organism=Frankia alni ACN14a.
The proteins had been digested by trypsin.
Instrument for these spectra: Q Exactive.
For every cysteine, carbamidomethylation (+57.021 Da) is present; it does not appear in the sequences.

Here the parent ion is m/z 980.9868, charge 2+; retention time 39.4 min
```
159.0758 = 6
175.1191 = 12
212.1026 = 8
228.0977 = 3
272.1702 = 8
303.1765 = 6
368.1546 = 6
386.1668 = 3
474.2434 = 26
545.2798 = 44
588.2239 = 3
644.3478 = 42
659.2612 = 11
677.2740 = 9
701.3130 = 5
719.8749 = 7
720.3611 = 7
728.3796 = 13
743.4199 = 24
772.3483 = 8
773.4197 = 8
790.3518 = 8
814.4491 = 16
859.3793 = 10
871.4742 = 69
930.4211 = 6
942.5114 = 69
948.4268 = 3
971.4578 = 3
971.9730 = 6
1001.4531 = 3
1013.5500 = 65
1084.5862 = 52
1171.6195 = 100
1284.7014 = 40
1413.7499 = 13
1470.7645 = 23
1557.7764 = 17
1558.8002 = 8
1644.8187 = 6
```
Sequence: ASASSSGELSAAAGAVVAGNQR 99%
Modifications: none | Molecular formula: C78H133N27O32 | Theoretical neutral mass: 1959.9610 Da | Precursor error: -1.0 ppm | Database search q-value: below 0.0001 | From protein: Glycosyltransferase (FRAAL6265, Q0RCD7) | Position in protein: 214-235 | Organism: Frankia alni | Observed mass: 1959.959 Da | Residues whose order the peaks leave open: A1-S2, A3-S4, G19-N20
Fragment ions:
b2	159.0758
y1	175.1191
b3-H2O	212.1026
y2	303.1765
b5-H2O	386.1668
y4	474.2434
y5	545.2798
y6	644.3478
b8-H2O	659.2612
b8	677.2740
y7	743.4199
b9-H2O	772.3483
b9	790.3518
y8	814.4491
b10-H2O	859.3793
y9	871.4742
b11-H2O	930.4211
y10	942.5114
b11	948.4268
p-H2O 2+	971.9730
b12-H2O	1001.4531
y11	1013.5500
y12	1084.5862
y13	1171.6195
y14	1284.7014
y15	1413.7499
y16	1470.7645
y18	1644.8187